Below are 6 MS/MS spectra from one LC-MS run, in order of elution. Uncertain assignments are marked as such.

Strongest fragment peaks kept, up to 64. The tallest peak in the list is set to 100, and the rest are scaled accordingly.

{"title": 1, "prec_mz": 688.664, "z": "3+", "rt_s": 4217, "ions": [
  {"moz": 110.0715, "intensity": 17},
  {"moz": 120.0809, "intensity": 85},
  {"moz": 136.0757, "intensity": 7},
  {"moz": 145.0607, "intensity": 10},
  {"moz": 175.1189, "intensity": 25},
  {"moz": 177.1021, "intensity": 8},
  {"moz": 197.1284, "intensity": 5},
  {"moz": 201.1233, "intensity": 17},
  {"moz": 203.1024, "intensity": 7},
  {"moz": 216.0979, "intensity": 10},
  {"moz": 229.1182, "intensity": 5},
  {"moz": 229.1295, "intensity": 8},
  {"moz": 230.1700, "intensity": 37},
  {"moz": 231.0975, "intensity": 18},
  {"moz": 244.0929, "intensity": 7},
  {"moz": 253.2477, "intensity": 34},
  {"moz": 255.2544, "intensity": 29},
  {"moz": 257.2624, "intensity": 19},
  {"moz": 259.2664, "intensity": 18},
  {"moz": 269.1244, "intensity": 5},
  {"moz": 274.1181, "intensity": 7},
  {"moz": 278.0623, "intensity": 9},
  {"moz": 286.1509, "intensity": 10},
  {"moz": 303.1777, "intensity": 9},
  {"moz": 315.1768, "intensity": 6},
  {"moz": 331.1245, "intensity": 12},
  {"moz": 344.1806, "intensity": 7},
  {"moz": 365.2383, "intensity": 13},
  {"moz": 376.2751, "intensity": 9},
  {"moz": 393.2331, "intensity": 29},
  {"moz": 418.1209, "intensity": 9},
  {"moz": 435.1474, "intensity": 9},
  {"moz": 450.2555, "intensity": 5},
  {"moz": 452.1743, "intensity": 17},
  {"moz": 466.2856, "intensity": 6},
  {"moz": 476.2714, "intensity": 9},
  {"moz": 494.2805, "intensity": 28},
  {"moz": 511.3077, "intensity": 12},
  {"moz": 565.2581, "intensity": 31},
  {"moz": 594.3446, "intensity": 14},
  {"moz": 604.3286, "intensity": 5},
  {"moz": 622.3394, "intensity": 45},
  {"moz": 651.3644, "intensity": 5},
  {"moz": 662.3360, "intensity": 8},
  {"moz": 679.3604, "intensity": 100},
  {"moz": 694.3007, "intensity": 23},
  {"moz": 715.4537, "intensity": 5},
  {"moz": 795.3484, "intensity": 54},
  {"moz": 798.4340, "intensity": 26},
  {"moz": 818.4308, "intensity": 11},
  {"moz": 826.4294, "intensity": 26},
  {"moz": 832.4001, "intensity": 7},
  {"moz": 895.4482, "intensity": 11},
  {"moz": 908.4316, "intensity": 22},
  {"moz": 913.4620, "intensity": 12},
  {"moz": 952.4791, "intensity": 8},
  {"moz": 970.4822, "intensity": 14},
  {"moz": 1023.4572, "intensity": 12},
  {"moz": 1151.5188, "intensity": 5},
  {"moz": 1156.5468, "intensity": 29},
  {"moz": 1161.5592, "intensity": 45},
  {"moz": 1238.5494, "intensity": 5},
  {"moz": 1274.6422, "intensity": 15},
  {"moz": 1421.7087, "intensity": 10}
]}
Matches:
#1 [+229.1629]-YTQGFSGADITEIC[+45.9877]QR, 90%
Neutral mass: 2062.970 Da
Annotation:
175.1189	y(1)
303.1777	y(2)
452.1743	y(3)
565.2581	y(4)
694.3007	y(5)
795.3484	y(6)
908.4316	y(7)
1023.4572	y(8)
1151.5188	y(10)
1238.5494	y(11)
393.2331	b(1)
494.2805	b(2)
622.3394	b(3)
679.3604	b(4)
826.4294	b(5)
913.4620	b(6)
970.4822	b(7)
1156.5468	b(9)
286.1509	y(2)-NH3
435.1474	y(3)-NH3
476.2714	b(2)-H2O
604.3286	b(3)-H2O
662.3360	b(4)-NH3
895.4482	b(6)-H2O
952.4791	b(7)-H2O
365.2383	a(1)
466.2856	a(2)
594.3446	a(3)
651.3644	a(4)
798.4340	a(5)
145.0607	int(SG)
201.1233	int(DI-CO)
203.1024	int(TE-CO)
216.0979	int(SGA)
229.1182	int(DI)
231.0975	int(TE)
244.0929	int(GAD)
278.0623	int(C[+45.9877]Q)
331.1245	int(SGAD)
344.1806	int(ITE)
120.0809	imm. F
136.0757	imm. Y
230.1700	intact tag

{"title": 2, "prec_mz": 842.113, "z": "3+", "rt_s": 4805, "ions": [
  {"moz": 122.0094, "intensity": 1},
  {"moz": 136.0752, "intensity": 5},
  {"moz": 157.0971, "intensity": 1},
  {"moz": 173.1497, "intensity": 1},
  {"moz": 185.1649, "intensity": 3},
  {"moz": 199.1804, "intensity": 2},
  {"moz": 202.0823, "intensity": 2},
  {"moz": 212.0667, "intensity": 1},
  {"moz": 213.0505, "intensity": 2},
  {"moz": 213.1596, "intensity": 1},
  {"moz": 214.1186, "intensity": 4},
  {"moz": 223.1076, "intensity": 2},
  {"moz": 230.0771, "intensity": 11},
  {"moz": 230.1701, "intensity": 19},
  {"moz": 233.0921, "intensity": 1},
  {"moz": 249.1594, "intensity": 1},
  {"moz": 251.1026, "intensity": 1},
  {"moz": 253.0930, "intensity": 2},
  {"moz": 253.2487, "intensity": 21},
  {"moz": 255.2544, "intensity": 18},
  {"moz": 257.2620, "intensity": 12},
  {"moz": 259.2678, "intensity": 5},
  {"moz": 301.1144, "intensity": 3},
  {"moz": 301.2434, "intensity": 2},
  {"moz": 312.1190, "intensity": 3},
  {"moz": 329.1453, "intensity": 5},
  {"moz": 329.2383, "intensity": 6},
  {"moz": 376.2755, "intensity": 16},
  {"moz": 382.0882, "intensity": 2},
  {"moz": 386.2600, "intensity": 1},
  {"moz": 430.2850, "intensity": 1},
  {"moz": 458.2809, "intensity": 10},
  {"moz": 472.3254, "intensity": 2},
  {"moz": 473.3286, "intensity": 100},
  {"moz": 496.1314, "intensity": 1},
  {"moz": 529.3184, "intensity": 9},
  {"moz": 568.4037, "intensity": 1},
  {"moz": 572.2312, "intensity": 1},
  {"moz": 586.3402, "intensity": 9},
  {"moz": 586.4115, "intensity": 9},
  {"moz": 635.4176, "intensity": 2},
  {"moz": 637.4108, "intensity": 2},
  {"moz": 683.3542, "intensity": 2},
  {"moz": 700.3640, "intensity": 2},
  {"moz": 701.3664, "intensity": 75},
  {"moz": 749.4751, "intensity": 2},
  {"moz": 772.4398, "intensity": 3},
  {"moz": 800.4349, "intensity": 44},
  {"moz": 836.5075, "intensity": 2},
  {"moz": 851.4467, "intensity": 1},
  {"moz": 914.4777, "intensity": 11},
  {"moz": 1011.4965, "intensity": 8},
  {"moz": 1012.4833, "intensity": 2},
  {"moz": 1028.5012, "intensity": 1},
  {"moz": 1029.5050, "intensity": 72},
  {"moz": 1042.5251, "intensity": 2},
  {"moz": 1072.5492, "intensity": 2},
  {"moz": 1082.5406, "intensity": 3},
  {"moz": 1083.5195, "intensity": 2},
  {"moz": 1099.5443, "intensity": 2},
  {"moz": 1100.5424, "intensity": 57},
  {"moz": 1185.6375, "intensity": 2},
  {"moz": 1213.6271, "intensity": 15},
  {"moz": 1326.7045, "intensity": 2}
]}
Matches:
#1 [+229.1629]-VEAGDVNDAIIVGGC[+45.9877]SYIPK[+229.1629], 90%
Neutral mass: 2523.317 Da
Annotation:
376.2755	y(1)
473.3286	y(2)
586.4115	y(3)
749.4751	y(4)
836.5075	y(5)
1042.5251	y(7)
1099.5443	y(8)
329.2383	b(1)
458.2809	b(2)
529.3184	b(3)
586.3402	b(4)
701.3664	b(5)
800.4349	b(6)
914.4777	b(7)
1029.5050	b(8)
1100.5424	b(9)
1213.6271	b(10)
1326.7045	b(11)
568.4037	y(3)-H2O
683.3542	b(5)-H2O
1011.4965	b(8)-H2O
1012.4833	b(8)-NH3
1082.5406	b(9)-H2O
1083.5195	b(9)-NH3
301.2434	a(1)
430.2850	a(2)
772.4398	a(6)
1072.5492	a(9)
1185.6375	a(10)
157.0971	int(VG)
185.1649	int(IV-CO)
202.0823	int(ND-CO)
213.1596	int(IV)
214.1186	int(VN)
223.1076	int(SY-CO)
230.0771	int(ND)
233.0921	int(SY-H2O)
251.1026	int(SY)
301.1144	int(NDA)
329.1453	int(DVN)
136.0752	imm. Y
230.1701	intact tag

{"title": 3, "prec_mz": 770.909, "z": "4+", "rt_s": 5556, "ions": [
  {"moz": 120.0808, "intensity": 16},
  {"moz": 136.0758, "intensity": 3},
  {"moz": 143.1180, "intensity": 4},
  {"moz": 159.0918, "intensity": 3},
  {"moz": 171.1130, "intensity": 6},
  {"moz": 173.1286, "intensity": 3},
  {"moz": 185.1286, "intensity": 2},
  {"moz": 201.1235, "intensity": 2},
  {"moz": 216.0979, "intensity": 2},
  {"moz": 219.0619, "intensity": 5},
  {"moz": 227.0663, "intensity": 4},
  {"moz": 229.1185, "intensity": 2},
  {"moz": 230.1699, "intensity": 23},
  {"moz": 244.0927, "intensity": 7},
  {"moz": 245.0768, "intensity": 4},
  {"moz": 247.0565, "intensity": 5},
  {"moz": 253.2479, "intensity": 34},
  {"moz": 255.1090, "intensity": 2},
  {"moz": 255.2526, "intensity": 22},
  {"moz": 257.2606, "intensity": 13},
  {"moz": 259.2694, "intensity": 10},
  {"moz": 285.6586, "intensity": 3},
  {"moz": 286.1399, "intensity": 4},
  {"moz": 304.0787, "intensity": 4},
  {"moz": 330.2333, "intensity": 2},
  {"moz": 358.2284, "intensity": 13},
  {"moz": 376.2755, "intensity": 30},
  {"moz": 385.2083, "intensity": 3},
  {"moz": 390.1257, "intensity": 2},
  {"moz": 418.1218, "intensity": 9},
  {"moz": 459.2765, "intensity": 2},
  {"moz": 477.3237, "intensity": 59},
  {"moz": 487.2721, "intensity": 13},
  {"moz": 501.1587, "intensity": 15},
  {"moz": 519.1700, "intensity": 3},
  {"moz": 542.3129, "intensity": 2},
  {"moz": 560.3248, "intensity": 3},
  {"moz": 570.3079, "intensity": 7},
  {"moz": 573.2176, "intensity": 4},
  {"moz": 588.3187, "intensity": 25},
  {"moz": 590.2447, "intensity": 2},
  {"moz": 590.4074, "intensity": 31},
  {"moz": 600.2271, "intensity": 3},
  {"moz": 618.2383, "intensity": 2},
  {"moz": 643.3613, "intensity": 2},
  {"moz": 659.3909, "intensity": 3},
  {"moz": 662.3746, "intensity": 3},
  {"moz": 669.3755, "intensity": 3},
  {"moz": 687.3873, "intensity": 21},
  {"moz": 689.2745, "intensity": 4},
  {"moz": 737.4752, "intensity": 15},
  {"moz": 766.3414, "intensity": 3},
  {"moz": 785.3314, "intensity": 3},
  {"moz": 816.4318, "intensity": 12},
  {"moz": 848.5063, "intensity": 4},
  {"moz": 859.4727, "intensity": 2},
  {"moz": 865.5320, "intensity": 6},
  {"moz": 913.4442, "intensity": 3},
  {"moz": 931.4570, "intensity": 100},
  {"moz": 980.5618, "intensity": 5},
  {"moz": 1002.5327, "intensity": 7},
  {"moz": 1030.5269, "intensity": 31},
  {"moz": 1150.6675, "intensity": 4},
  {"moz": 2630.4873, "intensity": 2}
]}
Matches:
#1 [+229.1629]-QETVEDVPC[+45.9877]GNTVALVGLDQFITK[+229.1629], 90%
Neutral mass: 3079.607 Da
Annotation:
376.2755	y(1)
477.3237	y(2)
590.4074	y(3)
737.4752	y(4)
865.5320	y(5)
980.5618	y(6)
1150.6675	y(8)
358.2284	b(1)
487.2721	b(2)
588.3187	b(3)
687.3873	b(4)
816.4318	b(5)
931.4570	b(6)
1030.5269	b(7)
848.5063	y(5)-NH3
570.3079	b(3)-H2O
669.3755	b(4)-H2O
913.4442	b(6)-H2O
330.2333	a(1)
459.2765	a(2)
560.3248	a(3)
659.3909	a(4)
1002.5327	a(7)
143.1180	int(VA-CO)
171.1130	int(VA)
173.1286	int(TV-CO)
185.1286	int(AL)
201.1235	int(TV)
216.0979	int(NT)
219.0619	int(PC[+45.9877]-CO)
227.0663	int(ED-H2O)
229.1185	int(VE)
244.0927	int(DQ)
245.0768	int(ED)
247.0565	int(PC[+45.9877])
286.1399	int(GLD)
304.0787	int(PC[+45.9877]G)
385.2083	int(VGLD)
418.1218	int(PC[+45.9877]GN)
519.1700	int(PC[+45.9877]GNT)
618.2383	int(PC[+45.9877]GNTV)
120.0808	imm. F
230.1699	intact tag

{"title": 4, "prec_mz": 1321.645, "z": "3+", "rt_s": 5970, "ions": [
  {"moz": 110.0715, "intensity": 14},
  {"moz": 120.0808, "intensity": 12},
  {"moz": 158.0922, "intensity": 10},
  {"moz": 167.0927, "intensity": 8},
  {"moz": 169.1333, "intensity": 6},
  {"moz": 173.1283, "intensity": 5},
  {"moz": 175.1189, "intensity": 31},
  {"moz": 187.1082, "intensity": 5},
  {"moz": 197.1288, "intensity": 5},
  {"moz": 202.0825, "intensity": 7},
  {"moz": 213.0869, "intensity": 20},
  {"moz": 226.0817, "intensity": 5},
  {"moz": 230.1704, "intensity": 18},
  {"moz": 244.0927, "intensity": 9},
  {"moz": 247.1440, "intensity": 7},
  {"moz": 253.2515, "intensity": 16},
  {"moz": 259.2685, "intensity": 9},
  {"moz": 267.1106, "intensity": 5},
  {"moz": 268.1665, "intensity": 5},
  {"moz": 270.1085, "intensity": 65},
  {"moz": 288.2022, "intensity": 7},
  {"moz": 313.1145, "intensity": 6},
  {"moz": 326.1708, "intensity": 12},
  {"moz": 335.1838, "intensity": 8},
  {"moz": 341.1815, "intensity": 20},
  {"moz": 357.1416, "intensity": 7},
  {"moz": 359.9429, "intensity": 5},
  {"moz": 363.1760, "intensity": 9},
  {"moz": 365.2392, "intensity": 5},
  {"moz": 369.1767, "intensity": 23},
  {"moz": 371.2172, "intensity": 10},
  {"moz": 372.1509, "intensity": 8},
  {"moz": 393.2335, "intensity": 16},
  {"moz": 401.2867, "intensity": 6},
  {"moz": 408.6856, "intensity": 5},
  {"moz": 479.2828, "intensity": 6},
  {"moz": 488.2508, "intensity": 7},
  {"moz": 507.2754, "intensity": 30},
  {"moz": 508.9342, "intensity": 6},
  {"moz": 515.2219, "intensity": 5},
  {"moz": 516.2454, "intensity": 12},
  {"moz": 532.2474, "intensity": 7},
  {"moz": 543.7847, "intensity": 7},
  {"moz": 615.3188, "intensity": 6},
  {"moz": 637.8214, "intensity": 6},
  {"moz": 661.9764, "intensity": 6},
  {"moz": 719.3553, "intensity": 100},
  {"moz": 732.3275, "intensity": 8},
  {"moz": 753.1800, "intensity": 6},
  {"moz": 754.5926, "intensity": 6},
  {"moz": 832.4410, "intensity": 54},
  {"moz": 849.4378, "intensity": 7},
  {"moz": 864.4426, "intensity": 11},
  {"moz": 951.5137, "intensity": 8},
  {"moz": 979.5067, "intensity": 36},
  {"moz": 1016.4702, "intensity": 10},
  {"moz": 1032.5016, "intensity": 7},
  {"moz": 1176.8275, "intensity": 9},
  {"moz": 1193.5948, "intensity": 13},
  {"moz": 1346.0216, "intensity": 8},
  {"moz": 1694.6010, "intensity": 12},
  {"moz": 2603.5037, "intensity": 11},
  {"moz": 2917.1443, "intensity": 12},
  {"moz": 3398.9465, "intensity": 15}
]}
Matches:
#1 [+229.1629]-YNPDIFPDLENSVNEQVSSQTYSLESNLC[+45.9877]LLR, 90%
From protein: Eukaryotic translation initiation factor 3 subunit K (KIW84_040699, A0A9D4XAY7) | Species: Pisum sativum | Neutral mass: 3961.913 Da
Annotation:
175.1189	y(1)
288.2022	y(2)
401.2867	y(3)
864.4426	y(7)
1193.5948	y(10)
393.2335	b(1)
507.2754	b(2)
719.3553	b(4)
832.4410	b(5)
979.5067	b(6)
158.0922	y(1)-NH3
365.2392	a(1)
479.2828	a(2)
951.5137	a(6)
187.1082	int(SV)
202.0825	int(NS)
213.0869	int(PD)
226.0817	int(EN-H2O)
244.0927	int(EN)
326.1708	int(PDI)
372.1509	int(NEQ)
120.0808	imm. F
230.1704	intact tag

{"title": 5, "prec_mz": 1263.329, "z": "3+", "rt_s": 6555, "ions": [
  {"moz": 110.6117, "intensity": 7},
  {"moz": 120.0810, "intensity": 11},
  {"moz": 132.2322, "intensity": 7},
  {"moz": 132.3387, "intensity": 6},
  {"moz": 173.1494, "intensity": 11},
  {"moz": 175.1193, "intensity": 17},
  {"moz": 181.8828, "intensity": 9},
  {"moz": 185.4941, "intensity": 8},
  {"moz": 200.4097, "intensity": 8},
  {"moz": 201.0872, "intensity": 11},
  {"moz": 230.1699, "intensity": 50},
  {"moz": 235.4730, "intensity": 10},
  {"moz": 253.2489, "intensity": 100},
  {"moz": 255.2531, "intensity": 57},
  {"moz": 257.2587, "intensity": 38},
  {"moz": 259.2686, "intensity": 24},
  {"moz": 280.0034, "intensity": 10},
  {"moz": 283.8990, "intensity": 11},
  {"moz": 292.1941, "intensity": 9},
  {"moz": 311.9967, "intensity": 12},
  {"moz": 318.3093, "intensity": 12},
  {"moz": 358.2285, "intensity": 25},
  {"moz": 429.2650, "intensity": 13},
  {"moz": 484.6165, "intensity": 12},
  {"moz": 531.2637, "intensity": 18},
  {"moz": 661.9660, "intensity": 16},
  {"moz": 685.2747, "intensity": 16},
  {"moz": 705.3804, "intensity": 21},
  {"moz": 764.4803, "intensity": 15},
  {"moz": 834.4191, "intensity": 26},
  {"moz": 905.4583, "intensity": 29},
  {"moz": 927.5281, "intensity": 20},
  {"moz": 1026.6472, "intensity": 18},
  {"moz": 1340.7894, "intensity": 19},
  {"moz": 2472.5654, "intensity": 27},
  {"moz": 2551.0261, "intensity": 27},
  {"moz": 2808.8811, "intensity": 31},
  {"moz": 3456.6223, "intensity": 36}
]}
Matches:
#1 [+229.1629]-QAFEEAIAELDTLGEESYK[+229.1629]DSTLIM[+15.9949]QLLR, 60%
Neutral mass: 3786.965 Da
Annotation:
175.1193	y(1)
358.2285	b(1)
429.2650	b(2)
705.3804	b(4)
834.4191	b(5)
905.4583	b(6)
120.0810	imm. F
230.1699	intact tag

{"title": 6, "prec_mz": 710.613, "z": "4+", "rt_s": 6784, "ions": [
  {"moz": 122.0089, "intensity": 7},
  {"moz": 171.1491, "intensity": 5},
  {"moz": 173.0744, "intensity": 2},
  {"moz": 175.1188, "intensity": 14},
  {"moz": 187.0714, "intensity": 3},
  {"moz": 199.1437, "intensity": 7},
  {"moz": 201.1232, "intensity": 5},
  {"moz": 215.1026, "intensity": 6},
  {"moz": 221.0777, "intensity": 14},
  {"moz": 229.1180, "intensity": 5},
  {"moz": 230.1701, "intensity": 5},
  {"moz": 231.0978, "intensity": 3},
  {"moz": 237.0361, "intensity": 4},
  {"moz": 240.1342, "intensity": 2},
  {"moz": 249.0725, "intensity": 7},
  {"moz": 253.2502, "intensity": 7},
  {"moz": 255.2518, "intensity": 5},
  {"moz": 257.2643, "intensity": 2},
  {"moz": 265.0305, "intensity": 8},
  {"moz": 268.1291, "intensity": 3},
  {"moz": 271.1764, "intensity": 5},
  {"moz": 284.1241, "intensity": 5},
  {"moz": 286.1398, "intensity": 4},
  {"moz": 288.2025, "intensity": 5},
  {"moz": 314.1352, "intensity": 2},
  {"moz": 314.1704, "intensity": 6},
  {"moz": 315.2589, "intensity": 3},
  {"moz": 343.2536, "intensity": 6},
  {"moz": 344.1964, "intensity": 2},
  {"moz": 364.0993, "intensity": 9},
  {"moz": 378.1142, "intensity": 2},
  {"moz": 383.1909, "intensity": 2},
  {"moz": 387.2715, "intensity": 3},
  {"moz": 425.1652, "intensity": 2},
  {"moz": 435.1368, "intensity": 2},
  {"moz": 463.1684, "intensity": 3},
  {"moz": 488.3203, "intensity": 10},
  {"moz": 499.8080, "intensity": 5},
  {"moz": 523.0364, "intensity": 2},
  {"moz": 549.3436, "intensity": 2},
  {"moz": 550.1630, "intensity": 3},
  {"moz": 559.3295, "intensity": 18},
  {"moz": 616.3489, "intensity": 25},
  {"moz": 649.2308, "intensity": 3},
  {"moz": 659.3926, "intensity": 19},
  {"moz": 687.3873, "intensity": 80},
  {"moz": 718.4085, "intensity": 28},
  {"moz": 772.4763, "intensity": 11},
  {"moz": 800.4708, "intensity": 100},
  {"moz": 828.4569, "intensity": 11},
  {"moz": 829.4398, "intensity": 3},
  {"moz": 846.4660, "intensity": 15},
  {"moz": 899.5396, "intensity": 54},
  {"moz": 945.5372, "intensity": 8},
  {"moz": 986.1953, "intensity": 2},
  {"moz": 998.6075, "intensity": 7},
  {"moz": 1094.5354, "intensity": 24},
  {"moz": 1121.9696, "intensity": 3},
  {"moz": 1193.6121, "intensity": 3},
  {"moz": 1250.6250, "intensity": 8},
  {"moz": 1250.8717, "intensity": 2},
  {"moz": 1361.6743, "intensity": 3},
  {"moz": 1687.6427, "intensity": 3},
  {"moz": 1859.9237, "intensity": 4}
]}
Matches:
#1 [+229.1629]-ITDGALVVVDC[+45.9877]VEGVC[+45.9877]VQTETVLR, 90%
Neutral mass: 2838.423 Da
Annotation:
175.1188	y(1)
288.2025	y(2)
387.2715	y(3)
488.3203	y(4)
718.4085	y(6)
846.4660	y(7)
945.5372	y(8)
1094.5354	y(9)
1193.6121	y(10)
1250.6250	y(11)
343.2536	b(1)
559.3295	b(3)
616.3489	b(4)
687.3873	b(5)
800.4708	b(6)
899.5396	b(7)
998.6075	b(8)
271.1764	y(2)-NH3
828.4569	y(7)-H2O
829.4398	y(7)-NH3
315.2589	a(1)
659.3926	a(5)
772.4763	a(6)
171.1491	int(VV-CO)
187.0714	int(EG)
199.1437	int(VV)
201.1232	int(TV)
215.1026	int(VD)
221.0777	int(C[+45.9877]V-CO)
229.1180	int(VE)
231.0978	int(TE)
237.0361	int(DC[+45.9877]-CO)
249.0725	int(C[+45.9877]V)
265.0305	int(DC[+45.9877])
268.1291	int(VEG-H2O)
286.1398	int(VEG)
314.1704	int(VVD)
364.0993	int(VDC[+45.9877])
378.1142	int(C[+45.9877]VE)
435.1368	int(C[+45.9877]VEG)
463.1684	int(VVDC[+45.9877])
230.1701	intact tag

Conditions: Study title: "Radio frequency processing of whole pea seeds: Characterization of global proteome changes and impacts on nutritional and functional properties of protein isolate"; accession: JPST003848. The sample was taken from Lathyrus oleraceus subsp. oleraceus. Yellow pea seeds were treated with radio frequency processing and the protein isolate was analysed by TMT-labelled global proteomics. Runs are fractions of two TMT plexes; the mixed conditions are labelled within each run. Recorded for this sample: material: seed protein isolate. Protease: trypsin. These spectra were measured on Q Exactive.